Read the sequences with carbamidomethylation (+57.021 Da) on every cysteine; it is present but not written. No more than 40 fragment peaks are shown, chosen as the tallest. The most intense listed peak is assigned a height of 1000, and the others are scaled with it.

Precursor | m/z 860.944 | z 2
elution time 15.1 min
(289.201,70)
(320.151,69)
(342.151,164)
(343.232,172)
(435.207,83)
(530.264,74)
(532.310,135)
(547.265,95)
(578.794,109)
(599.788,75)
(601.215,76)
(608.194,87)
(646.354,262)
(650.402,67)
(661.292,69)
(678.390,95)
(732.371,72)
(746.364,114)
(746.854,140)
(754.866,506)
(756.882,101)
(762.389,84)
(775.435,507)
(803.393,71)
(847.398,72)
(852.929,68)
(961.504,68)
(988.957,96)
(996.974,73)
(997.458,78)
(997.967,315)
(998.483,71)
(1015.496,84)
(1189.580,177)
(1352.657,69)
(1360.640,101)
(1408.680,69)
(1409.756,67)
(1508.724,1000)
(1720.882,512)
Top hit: VIVGYNDGQPYTAPVK
Estimated confidence: 0.90
Share of listed intensity explained: 59%
Protein match: Serine/threonine protein kinase (Amuc_0078, B2ULD4)
Position in protein: 772-787
Neutral mass: 1719.873 Da
Identified fragments:
343.232: y3
532.310: b5
646.354: b6
678.390: y6
746.364: y14-NH3++
754.866: y14++
775.435: y7
1189.580: y11
1352.657: y12
1360.640: b13-H2O
1508.724: y14
1720.882: p

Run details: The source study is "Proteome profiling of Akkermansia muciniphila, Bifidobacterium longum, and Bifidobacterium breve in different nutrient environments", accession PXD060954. Biological source: Akkermansia muciniphila ATCC BAA-835. Sample conditions: strain: ATCC BAA-835; treatment: monoculture; medium: BHI base medium; material: cell pellet; time: 24 h. The digest was prepared with trypsin. Note that the instrument was timsTOF Pro.